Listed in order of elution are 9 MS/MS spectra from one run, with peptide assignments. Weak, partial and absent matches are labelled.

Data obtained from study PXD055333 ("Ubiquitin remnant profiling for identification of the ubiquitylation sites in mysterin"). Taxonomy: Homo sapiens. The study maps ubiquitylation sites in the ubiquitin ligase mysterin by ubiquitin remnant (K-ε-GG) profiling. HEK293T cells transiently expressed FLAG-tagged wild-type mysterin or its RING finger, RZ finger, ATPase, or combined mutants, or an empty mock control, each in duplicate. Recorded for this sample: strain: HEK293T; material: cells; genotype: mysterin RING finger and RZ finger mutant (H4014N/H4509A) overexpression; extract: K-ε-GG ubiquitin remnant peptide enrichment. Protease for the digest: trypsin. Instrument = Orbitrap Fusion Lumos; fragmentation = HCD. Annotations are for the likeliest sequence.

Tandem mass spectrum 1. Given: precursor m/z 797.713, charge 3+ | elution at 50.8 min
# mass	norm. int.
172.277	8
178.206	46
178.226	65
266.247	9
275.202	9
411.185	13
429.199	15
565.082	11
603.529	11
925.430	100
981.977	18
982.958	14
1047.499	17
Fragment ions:
ion	m/z
y14^2+	925.43
y15^2+	981.98
b4	429.20
b4-18	411.19
Putative peptide: EGLELPEDEEEKKK[+114.0429]MEESK
Reliability: speculative, 20%
Also possible: EGLELPEDEEEKK[+114.0429]KMEESK (speculative, 20%); EGLELPEDEEEK[+114.0429]KKMEESK (speculative, 20%)
Positional isomers that this scan does not fully resolve.
Neutral mass: 2390.117 Da

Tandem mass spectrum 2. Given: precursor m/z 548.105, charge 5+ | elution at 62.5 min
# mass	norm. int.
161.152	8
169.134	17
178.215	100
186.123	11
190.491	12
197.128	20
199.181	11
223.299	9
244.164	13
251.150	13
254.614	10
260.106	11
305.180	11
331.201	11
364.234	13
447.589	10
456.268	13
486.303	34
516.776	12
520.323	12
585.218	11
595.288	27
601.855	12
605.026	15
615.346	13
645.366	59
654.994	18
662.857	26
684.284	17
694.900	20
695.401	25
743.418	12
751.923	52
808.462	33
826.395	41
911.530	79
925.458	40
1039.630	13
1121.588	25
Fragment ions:
ion	m/z
y2	244.16
y3	331.20
y7	911.53
y7^2+	456.27
y8	1039.63
y8^2+	520.32
y9^2+	601.86
y10^2+	645.37
y11^2+	694.90
y12^2+	751.92
y13^2+	808.46
b8	826.40
b9	925.46
b11	1121.59
y12-17^2+	743.42
int(VP-28)	169.13
int(VP)	197.13
int(PDEGGE)	585.22
y11^2+ isotope	695.40
Putative peptide: LKPDEGGEVPVLNVSYKPQK[+114.0429]ISPK
Reliability: good, 90%
Mods: a diglycine remnant of ubiquitin on K20
Neutral mass: 2735.489 Da
Order not fixed by the main ion series: L1-E8, P10-V11, P18-I21, P23-K24

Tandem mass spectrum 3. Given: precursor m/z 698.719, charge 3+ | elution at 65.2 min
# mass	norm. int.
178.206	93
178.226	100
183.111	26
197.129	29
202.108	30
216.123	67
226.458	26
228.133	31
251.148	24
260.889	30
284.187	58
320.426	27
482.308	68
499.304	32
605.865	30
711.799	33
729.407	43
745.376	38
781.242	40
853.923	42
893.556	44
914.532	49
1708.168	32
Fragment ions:
ion	m/z
y3^2+	216.12
y6	914.53
b2	228.13
Putative peptide: QVENQLQVQLK[+114.0429]QLQQR
Reliability: tentative, 60%
Neutral mass: 2093.135 Da

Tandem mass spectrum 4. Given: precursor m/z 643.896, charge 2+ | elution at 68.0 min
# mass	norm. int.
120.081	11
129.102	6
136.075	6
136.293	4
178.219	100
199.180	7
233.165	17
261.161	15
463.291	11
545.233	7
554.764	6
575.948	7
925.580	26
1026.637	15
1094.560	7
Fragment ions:
ion	m/z
y7	925.58
y7^2+	463.29
y8	1026.64
b2	261.16
y1-18	129.10
a2	233.17
immonium F	120.08
Putative peptide: FLTPLK[+114.0429]NLVK
Reliability: tentative, 60%
Neutral mass: 1285.777 Da

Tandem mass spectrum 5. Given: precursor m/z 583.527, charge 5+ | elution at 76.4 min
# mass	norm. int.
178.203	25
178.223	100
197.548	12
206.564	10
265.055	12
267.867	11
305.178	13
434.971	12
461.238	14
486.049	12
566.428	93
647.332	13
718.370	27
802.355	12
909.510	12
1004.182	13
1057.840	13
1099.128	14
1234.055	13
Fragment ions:
ion	m/z
y4	461.24
y6	647.33
y7	718.37
Putative peptide: KPGVIDKFTSDTKPIINK[+114.0429]VASVAENK
Reliability: speculative, 20%
Also possible: K[+114.0429]PGVIDKFTSDTKPIINKVASVAENK (speculative, 15%); KPGVIDKFTSDTK[+114.0429]PIINKVASVAENK (speculative, 10%); KPGVIDK[+114.0429]FTSDTKPIINKVASVAENK (speculative, 10%)
Positional isomers that this scan does not fully resolve.
Neutral mass: 2912.599 Da

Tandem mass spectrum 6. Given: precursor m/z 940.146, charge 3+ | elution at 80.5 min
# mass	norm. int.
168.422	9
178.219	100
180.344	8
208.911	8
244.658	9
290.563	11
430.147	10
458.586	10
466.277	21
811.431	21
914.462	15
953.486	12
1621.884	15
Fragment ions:
ion	m/z
y4	466.28
y14	1621.88
y14^2+	811.43
b8	914.46
Putative peptide: VPFLEVNDPGEPSGLETLK[+114.0429]DTPPPR
Reliability: tentative, 60%
Neutral mass: 2817.416 Da

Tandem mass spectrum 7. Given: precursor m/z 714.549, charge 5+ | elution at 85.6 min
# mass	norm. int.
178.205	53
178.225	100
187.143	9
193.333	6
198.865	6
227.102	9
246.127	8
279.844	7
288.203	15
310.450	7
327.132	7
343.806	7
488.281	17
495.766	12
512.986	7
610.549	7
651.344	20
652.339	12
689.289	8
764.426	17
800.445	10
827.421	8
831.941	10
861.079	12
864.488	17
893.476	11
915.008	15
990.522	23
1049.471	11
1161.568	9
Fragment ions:
ion	m/z
y2	288.20
y4	488.28
y5	651.34
y6	764.43
y7	893.48
y8	990.52
y8^2+	495.77
y13-17^2+	800.45
Putative peptide: FPAEDEFPDLSAHNNHMAK[+114.0429]VLTPELYAELR
Reliability: tentative, 60%
Neutral mass: 3567.709 Da

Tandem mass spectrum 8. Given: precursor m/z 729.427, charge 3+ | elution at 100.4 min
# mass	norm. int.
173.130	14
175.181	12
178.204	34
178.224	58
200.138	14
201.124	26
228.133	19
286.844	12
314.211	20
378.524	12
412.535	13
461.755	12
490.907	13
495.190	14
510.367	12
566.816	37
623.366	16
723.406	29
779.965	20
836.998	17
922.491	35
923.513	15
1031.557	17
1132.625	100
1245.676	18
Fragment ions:
ion	m/z
y8	922.49
y8^2+	461.76
y10	1132.63
y10^2+	566.82
y11^2+	623.37
y13^2+	723.41
y14^2+	779.97
int(SI-28)	173.13
int(IN-28)	200.14
int(SI)	201.12
int(IN)	228.13
Putative peptide: SSINILLSLLPLPHHFGTVK
Reliability: good, 90%
Mods: none
Neutral mass: 2185.259 Da
Order not fixed by the main ion series: S1-L6, S8-L9, P11-L12, P13-K20

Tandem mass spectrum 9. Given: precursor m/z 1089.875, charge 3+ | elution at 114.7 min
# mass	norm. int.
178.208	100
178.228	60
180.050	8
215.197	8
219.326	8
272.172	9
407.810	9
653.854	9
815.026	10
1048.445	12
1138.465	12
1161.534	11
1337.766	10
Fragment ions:
ion	m/z
y2	272.17
y9	1048.45
y10	1161.53
Putative peptide: IVLFDTLLEEYSVLNK[+114.0429]DIQEDSGMEPR
Reliability: tentative, 60%
Neutral mass: 3266.603 Da